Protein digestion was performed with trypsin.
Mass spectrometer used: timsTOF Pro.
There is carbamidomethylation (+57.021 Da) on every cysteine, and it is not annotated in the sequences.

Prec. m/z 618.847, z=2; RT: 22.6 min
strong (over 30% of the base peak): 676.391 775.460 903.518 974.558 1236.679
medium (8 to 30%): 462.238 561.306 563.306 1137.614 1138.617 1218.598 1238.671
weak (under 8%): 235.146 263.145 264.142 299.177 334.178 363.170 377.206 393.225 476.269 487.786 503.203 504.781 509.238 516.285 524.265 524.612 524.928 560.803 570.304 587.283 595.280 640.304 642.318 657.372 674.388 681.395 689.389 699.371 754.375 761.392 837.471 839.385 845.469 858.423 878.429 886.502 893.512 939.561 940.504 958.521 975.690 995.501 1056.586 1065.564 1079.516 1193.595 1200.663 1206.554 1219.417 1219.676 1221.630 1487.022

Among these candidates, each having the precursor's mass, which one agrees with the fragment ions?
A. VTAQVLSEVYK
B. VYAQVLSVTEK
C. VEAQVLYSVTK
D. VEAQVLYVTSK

Answer: B (VYAQVLSVTEK). Count of matched b and y ions: 2 for A, 13 for B, 2 for C and 2 for D.

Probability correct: 0.99
Assignments:
a2	235.146
b3	334.178
internal YAQ	363.170
y3	377.206
b4	462.238
y4	476.269
y9++	487.786
y10-NH3++	560.803
b5	561.306
y5	563.306
b6	674.388
y6	676.391
y7	775.460
y8	903.518
y9	974.558
y10	1137.614
y10 isotope	1138.617